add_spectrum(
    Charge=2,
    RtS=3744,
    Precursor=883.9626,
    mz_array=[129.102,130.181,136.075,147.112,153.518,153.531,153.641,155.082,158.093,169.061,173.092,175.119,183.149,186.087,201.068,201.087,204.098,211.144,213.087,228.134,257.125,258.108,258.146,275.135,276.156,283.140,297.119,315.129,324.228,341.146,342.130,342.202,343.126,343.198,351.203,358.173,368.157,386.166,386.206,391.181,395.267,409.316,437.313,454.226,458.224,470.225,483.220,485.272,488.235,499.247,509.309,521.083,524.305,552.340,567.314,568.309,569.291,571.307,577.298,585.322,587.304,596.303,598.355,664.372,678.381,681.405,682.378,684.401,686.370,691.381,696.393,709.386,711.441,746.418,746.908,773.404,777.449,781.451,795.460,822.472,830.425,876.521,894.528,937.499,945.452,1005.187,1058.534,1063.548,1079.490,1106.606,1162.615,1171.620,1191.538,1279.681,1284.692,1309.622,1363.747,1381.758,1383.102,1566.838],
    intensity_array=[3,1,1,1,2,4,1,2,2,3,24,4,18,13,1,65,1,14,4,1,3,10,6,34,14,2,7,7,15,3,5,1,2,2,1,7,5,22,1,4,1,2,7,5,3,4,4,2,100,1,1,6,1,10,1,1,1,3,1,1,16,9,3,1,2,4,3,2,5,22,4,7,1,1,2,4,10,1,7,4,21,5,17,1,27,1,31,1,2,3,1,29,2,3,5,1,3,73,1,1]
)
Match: AEGQPILLDGSVVPDEK (high, 99%)
Modified residues: none
Precursor mass error: +0.5 ppm
Explained intensity: 79%
Species: Paracoccus denitrificans
Stretches of unproven order: A1-E2
What each peak is:
147.112: y1+
276.156: y2+
391.181: y3+
488.235: y4+
587.304: y5+
686.370: y6+
773.404: y7+
830.425: y8+
945.452: y9+
1058.534: y10+
1171.620: y11+
1381.758: y13+
691.381: y13++
1566.838: y15+
201.087: b2+
258.108: b3+
386.166: b4+
483.220: b5+
596.303: b6+
709.386: b7+
822.472: b8+
937.499: b9+
1279.681: b13+
129.102: y1-H2O+
258.146: y2-H2O+
470.225: y4-H2O+
569.291: y5-H2O+
1363.747: y13-H2O+
682.378: y13-H2O++
368.157: b4-H2O+
1063.548: b11-H2O+
1162.615: b12-H2O+
173.092: a2+
358.173: a4+
568.309: a6+
158.093: int. GQ-CO
183.149: int. PI-CO
186.087: int. GQ
211.144: int. PI
213.087: int. PD
283.140: int. GQP
297.119: int. EGQ-H2O
315.129: int. EGQ
324.228: int. PIL
342.130: int. PDE
342.202: int. LLD
343.198: int. GSVV
437.313: int. PILL
552.340: int. PILLD

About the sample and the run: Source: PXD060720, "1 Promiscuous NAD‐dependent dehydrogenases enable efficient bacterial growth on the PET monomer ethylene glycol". Organism: Paracoccus denitrificans SD1. Conditions of this sample: material: cells. Digested with trypsin. Instrument: Orbitrap Exploris 480 (fragmentation by HCD).